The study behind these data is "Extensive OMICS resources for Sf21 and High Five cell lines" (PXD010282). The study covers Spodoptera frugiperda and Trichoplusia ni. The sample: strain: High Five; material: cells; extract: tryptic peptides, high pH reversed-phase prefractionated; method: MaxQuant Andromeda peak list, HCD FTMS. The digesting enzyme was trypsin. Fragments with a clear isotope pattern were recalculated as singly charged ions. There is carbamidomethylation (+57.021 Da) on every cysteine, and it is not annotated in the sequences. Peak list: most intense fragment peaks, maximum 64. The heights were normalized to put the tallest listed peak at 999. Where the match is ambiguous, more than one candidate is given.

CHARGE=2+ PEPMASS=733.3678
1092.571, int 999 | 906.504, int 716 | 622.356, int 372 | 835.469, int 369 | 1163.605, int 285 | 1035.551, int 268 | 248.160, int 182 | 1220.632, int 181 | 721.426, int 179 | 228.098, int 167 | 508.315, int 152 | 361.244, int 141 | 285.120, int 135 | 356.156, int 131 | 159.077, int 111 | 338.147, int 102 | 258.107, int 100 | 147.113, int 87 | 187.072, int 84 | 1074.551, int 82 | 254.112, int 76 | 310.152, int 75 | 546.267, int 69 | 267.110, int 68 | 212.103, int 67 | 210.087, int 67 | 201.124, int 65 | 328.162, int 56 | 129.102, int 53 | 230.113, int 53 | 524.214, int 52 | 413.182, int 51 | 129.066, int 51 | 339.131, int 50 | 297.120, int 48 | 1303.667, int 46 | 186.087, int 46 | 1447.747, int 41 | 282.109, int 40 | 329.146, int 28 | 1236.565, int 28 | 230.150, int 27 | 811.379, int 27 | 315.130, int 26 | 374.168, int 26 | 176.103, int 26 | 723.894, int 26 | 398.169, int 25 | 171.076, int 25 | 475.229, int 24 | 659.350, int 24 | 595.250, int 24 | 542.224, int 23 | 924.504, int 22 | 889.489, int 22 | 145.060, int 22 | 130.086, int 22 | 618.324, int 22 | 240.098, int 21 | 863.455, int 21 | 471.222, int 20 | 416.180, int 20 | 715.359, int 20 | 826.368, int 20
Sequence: GSTGAGEANVNFLTK (confidence 99%)
Mods: none | Molecular formula: C62H100N18O23 | Monoisotopic mass: 1464.7209 Da | Precursor mass error: +0.1 ppm | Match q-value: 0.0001 | Measured neutral mass: 1464.721 Da | Order taken from the database: G1-S2
Annotation:
- 1092.571: y10
- 906.504: y8
- 622.356: y5
- 835.469: y7
- 1163.605: y11
- 1035.551: y9
- 248.160: y2
- 1220.632: y12
- 721.426: y6
- 228.098: b3-H2O
- 508.315: y4
- 361.244: y3
- 285.120: b4-H2O
- 356.156: b5-H2O
- 159.077: internal TG
- 258.107: internal AGE
- 147.113: y1
- 187.072: internal GE
- 1074.551: y10-H2O
- 212.103: internal TGA-H2O
- 328.162: internal NVN
- 129.102: y1-H2O
- 230.113: internal TGA
- 413.182: b6-H2O
- 129.066: internal GA
- 297.120: internal EAN-H2O
- 1303.667: y13-H2O
- 186.087: internal AN
- 329.146: internal AGEA
- 230.150: y2-H2O
- 315.130: internal EAN
- 374.168: b5
- 475.229: internal NVNF
- 542.224: b7-H2O
- 889.489: y8-NH3
- 145.060: b2
- 130.086: y1-NH3
- 240.098: internal AGE-H2O
- 826.368: b10-H2O